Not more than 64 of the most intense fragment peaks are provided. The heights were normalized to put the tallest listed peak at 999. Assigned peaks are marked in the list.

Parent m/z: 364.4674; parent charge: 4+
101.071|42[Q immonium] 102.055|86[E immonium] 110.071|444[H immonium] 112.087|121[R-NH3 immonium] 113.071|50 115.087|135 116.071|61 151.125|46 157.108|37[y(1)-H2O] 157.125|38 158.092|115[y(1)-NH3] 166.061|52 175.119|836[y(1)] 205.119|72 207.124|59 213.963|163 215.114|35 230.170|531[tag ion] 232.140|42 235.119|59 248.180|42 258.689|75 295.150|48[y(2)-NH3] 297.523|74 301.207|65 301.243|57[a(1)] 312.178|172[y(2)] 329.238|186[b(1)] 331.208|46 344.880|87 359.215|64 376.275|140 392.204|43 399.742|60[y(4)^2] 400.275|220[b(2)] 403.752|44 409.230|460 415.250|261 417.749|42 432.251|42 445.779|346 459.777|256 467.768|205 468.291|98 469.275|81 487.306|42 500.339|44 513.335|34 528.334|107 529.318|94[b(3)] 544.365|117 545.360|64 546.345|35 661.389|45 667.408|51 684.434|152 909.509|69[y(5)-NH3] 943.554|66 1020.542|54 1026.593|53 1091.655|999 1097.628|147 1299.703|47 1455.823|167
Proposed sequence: [+229.1629]-VAEQK[+229.1629]EHR
Confidence: 99%
Other contenders: nothing close
Modifications: a TMT 6/10/11-plex tag on the N-terminus and a TMT 6/10/11-plex tag on K5
Molecular formula: C57[13C]8H109N17[15N]2O18
Monoisotopic mass: 1453.8407 Da
Mass error: -0.1 ppm
Explained intensity: 36%
Bond coverage: 6 of 7
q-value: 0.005
Observed mass: 1453.840 Da
Residues whose order the peaks leave open: K5-E6

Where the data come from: Sample organism: Homo sapiens. Sample details: material: esophageal biopsy; multiplexed: Barrett's esophagus, paired adjacent normal and non-Barrett's control biopsies. Proteins were subjected to digestion with trypsin. Which instrument? Q Exactive HF-X. Processing: isotope clusters collapsed and converted to charge 1; other peaks left as measured.